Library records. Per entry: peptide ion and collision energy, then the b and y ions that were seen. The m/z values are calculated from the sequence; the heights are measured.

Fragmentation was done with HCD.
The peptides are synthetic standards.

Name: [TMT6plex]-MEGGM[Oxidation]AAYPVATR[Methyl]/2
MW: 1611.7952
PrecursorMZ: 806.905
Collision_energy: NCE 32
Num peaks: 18
189.135 100 y1
290.182 6 y2
361.211 95 b1
490.253 94 b2
547.275 18 b3
557.341 60 y5
604.296 24 b4
720.404 24 y6
751.332 12 b5
791.441 35 y7
822.369 15 b6
862.478 44 y8
893.406 45 b7
1056.469 66 b8
1066.535 7 y10
1123.556 27 y11
1252.590 23 b10
1424.675 9 b12

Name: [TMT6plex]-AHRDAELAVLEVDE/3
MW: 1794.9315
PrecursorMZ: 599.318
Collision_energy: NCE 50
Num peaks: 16
148.060 48 y1
263.087 32 y2
297.687 4 b3(2+)
301.207 10 b1
355.201 25 b4(2+)
390.719 7 b5(2+)
438.266 8 b2
455.241 100 b6(2+)
511.783 69 b7(2+)
547.301 73 b8(2+)
596.835 10 b9(2+)
709.394 3 b4
780.431 3 b5
909.474 15 b6
1022.558 8 b7
1093.595 12 b8

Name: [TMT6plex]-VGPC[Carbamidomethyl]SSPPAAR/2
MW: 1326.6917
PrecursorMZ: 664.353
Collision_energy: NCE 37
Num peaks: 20
175.119 42 y1
246.156 3 y2
317.193 1 y3
329.239 56 b1
386.260 26 b2
414.246 4 y4
471.727 2 y9(2+)
483.313 1 b3
511.299 34 y5
598.331 10 y6
643.344 11 b4
685.363 12 y7
730.376 16 b5
817.408 55 b6
845.393 5 y8
914.460 1 b7
942.446 27 y9
999.468 100 y10
1082.550 10 b9
1153.587 15 b10

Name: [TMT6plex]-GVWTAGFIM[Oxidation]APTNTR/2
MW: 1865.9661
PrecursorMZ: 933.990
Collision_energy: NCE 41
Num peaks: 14
175.119 38 y1
276.167 11 y2
287.192 99 b1
386.260 100 b2
390.210 17 y3
491.257 2 y4
572.339 42 b3
588.310 30 y5
659.347 23 y6
673.387 34 b4
744.424 20 b5
801.446 44 b6
948.514 30 b7
1061.598 12 b8

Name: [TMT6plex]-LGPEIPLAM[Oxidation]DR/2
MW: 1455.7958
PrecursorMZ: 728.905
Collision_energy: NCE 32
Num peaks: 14
175.119 87 y1
290.146 13 y2
343.254 87 b1
400.276 52 b2
626.371 78 b4
718.355 17 y6
739.455 100 b5
831.439 9 y7
836.508 4 b6
949.592 22 b7
1020.629 17 b8
1057.535 13 y9
1114.556 30 y10
1282.691 9 b10